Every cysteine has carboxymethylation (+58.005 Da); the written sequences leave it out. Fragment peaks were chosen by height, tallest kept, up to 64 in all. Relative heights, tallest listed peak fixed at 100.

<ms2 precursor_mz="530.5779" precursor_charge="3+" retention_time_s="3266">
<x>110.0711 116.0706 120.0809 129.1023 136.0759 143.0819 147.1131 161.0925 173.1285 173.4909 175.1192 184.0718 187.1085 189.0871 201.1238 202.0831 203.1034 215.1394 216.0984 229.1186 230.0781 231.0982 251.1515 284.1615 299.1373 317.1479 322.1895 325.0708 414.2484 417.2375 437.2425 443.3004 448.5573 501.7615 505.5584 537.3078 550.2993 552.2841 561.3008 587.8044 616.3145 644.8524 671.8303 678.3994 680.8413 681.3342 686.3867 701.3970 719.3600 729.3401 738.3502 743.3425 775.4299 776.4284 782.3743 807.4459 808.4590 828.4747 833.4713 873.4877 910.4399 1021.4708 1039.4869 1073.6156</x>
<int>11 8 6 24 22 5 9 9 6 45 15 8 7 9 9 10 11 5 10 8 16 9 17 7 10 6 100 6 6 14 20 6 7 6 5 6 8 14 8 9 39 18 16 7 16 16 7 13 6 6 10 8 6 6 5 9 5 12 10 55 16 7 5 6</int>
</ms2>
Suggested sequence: unknown
Observed mass: 1588.712 Da

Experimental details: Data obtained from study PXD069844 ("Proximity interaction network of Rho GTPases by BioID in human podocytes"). Sample: Homo sapiens. Experimental condition: material: immortalized podocytes, streptavidin pulldown; treatment: BioID bait Cdc42; genotype: wild type. Peptides were generated by digestion with trypsin. The mass spectrometer was Orbitrap Fusion.